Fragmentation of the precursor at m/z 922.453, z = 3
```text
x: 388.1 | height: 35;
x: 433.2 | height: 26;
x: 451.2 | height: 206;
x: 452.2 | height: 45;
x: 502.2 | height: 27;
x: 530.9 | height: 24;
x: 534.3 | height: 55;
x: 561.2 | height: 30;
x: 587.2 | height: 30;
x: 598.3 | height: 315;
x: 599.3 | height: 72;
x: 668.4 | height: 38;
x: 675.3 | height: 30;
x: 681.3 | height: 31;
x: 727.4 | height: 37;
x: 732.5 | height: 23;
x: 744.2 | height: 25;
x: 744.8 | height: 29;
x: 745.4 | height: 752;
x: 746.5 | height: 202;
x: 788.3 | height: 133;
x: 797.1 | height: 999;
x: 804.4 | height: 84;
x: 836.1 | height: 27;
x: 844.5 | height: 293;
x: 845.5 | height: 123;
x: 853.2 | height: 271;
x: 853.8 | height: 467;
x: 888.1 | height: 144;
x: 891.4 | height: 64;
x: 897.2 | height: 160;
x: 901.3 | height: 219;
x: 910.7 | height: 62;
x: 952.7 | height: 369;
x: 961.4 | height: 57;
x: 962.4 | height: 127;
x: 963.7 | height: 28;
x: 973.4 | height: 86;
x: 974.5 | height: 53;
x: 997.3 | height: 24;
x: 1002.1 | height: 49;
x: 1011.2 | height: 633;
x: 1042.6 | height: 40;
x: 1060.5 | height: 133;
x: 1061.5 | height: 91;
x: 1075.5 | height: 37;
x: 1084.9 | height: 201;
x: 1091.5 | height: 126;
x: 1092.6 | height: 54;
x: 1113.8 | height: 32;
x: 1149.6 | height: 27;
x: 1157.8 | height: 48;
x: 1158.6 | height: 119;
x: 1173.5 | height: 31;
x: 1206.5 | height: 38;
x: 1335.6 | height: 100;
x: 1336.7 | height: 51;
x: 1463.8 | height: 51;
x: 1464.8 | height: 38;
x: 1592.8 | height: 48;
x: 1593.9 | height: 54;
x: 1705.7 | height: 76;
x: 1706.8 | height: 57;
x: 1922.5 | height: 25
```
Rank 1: (tmtpro)-QQNESAEDEQELSEVFM(ox)K(tmtpro), near certain
Molecular formula: C104[13C]14H187N25[15N]4O44S | Backbone bonds with an ion: 16 of 17 | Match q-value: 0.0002 | From protein: DNA-directed RNA polymerase II subunit RPB4 (Polr2d, Q9D7M8) | Residues: 46-63
Fragment matches:
ion	m/z
y_1	451.2
y_1 13C	452.2
y_6^2	530.9
b_2	561.2
y_7^2	587.2
y_2	598.3
y_2 13C	599.3
b_9^2	668.4
b_3	675.3
y_3-H2O	727.4
b_10^2	732.5
y_3	745.4
y_3 13C	746.5
b_11-H2O^2 or b_11-NH3^2	788.3
b_11^2	797.1
b_4	804.4
y_4	844.5
y_4 13C	845.5
b_12^2	853.8
b_13-H2O^2	888.1
b_5	891.4
b_13^2	897.2
b_14-H2O^2	952.7
b_14^2	961.4
b_6	962.4
y_5	973.4
y_5 13C	974.5
b_15-H2O^2	1002.1
b_15^2	1011.2
y_6-H2O	1042.6
y_6	1060.5
y_6 13C	1061.5
b_16-H2O^2	1075.5
b_16^2	1084.9
b_7	1091.5
b_7 13C	1092.6
y_7	1173.5
b_8	1206.5
b_9	1335.6
b_9 13C	1336.7
b_10	1463.8
b_10 13C	1464.8
b_12	1705.7
b_12 13C	1706.8

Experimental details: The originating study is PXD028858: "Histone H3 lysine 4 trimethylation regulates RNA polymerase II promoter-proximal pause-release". Origin (species): Mus musculus. Proteolysis: trypsin. Instrument: Orbitrap Fusion Lumos, CID. Fragments were measured at unit resolution, so match them within 0.5 m/z.